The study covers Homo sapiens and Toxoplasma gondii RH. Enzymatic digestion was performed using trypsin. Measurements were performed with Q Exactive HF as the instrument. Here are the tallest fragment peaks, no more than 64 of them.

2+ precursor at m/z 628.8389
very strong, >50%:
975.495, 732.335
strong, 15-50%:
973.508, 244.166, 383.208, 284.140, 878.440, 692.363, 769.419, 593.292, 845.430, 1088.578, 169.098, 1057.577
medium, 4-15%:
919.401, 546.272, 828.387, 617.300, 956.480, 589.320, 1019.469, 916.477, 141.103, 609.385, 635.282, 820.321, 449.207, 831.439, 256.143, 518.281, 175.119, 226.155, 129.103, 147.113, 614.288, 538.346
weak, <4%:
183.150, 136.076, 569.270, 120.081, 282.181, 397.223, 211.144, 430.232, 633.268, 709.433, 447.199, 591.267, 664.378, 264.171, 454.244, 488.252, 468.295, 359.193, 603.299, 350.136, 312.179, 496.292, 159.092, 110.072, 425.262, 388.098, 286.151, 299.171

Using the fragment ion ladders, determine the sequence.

The neutral mass of the precursor (m/z 628.8389, 2+) is 1255.663 Da.

Take water plus a proton (19.018) as the start and read the y series from the C-terminus:
y1 147.113: +128.095 = K
y2 244.166: +97.053 = P
y3 359.193: +115.027 = D
y4 430.232: +71.039 = A
y5 593.292: +163.060 = Y
y6 692.363: +99.071 = V
y7 878.440: +186.077 = W
y8 975.495: +97.055 = P
y9 1088.578: +113.083 = L/I
Taking the last y ion from MH+ leaves 168.09 = a gap (could be A + P, in either order)

Reading the b ions from the N-terminus, with a proton (1.007) as the start:
b2 169.098: +168.091 = a gap (could be A + P, in either order)
b3 282.181: +113.083 = L/I
b? 664.378: +382.197 = a gap, left open

Partial sequence: {168.091}LPWVYADPK. L is written for L/I.

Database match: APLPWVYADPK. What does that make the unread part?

168.091: AP, 168.090 by calculation
The whole peptide comes to 1255.660 Da, against 1255.663 measured.

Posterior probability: 99%
Peak assignments:
m/z 975.50: y8
m/z 732.34: internal PWVYAD
m/z 244.17: y2
m/z 383.21: internal PWV
m/z 878.44: y7
m/z 692.36: y6
m/z 593.29: y5
m/z 1088.58: y9
m/z 169.10: b2
m/z 546.27: internal PWVY
m/z 141.10: a2
m/z 449.21: internal VYAD
m/z 226.16: y2-H2O
m/z 129.10: y1-H2O
m/z 147.11: y1
m/z 136.08: imm. Y
m/z 282.18: b3
m/z 397.22: internal LPW
m/z 430.23: y4
m/z 664.38: b6
m/z 264.17: b3-H2O
m/z 488.25: y8 2+
m/z 359.19: y3
m/z 350.14: internal YAD
m/z 496.29: internal LPWV
m/z 159.09: imm. W